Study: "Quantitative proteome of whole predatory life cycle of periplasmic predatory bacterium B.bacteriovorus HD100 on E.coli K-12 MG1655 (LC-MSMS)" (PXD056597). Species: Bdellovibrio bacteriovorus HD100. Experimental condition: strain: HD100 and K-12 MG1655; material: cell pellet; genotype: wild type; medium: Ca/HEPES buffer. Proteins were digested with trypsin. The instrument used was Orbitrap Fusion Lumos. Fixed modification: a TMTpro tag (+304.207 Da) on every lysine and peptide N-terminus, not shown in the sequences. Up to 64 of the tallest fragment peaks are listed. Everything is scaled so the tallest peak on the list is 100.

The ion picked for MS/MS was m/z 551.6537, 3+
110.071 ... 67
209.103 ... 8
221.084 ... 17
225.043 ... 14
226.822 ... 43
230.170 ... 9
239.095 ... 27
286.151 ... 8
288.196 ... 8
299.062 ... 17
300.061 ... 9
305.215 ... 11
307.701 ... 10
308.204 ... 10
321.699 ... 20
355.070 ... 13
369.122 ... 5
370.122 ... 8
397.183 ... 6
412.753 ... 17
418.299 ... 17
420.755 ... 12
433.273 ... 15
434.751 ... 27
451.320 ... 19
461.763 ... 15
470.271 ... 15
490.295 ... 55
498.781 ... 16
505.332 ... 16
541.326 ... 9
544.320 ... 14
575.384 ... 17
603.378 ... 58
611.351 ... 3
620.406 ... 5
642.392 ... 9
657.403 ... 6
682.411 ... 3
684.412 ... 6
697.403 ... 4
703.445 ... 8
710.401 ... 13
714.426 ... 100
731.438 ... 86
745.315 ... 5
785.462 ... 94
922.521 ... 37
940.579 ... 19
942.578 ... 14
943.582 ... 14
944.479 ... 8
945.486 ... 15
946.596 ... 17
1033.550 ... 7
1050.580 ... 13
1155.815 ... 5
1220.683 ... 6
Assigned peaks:
544.320,y4
657.403,y5 +L
714.426,y6 +G
785.462,y7 +A
922.521,y8 +H
461.763,y8(2+)
1050.580,y9 +Q
1220.683,y11 +GI
433.273,b1 +Q
490.295,b2 +G
603.378,b3 +I
731.438,b4 +Q
434.751,b5(2+) +H
470.271,b6(2+) +A
498.781,b7(2+) +G
286.151,y2-NH3
697.403,y6-NH3
1033.550,y9-NH3
575.384,a3
703.445,a4
209.103,HA internal
110.071,immonium H
305.215,intact tag
Peptide call: QGIQHAGLLQQR
Confidence: 99%
Formula: C65[13C]7H122N22[15N]2O20 | Intensity explained: 61% | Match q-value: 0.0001 | Source protein: Urease accessory protein UreH-like transmembrane domain-containing protein (Bd2615, Q6MK01) | Species: Bdellovibrio bacteriovorus | Residues whose order the peaks leave open: L9-R12